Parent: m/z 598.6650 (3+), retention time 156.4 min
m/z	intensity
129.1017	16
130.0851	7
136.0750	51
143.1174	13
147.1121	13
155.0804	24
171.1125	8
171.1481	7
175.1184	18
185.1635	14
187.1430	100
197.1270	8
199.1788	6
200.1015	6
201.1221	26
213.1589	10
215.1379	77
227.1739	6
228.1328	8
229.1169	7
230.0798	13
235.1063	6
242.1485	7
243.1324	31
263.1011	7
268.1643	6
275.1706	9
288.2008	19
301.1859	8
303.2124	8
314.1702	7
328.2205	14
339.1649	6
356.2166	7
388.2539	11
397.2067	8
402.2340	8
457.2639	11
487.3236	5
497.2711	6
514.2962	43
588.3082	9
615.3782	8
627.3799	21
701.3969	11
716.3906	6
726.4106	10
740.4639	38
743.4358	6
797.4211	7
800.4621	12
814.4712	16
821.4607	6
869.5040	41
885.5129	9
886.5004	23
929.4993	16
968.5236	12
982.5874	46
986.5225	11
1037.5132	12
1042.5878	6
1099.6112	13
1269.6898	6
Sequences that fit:
1. TLLVDGFYAAQQVLQK - very high
PTMs: none
Mass error: +0.5 ppm
Share of listed intensity explained: 36%
Backbone bonds with an ion: 10 of 15
Protein match: Trimethyllysine dioxygenase, mitochondrial (Tmlhe, Q91ZE0)
Residues: 269-284
Precursor neutral mass: 1792.973 Da
Peak annotations:
- 129.1017: y1-H2O+
- 130.0851: y1-NH3+
- 136.0750: Y immonium
- 147.1121: y1+
- 187.1430: a2+
- 197.1270: b2-H2O+
- 215.1379: b2+
- 275.1706: y2+
- 328.2205: b3+
- 388.2539: y3+
- 487.3236: y4+
- 615.3782: y5+
- 726.4106: y6-NH3+
- 743.4358: y6+
- 814.4712: y7+
- 885.5129: y8+
Probably co-isolated: TLLELIPELR, charge 2, m/z 598.87; its peaks: y1+ 175.1184, y2+ 288.2008, b4+ 457.2639, y4+ 514.2962, y5+ 627.3799, y6+ 740.4639, y7+ 869.5040, y8+ 982.5874

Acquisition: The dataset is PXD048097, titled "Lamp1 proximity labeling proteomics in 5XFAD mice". The sample originates from Mus musculus. Sample conditions: treatment: proximity labeling with Lamp1 bait. enzyme=trypsin. Data were collected with HCD fragmentation on Q Exactive.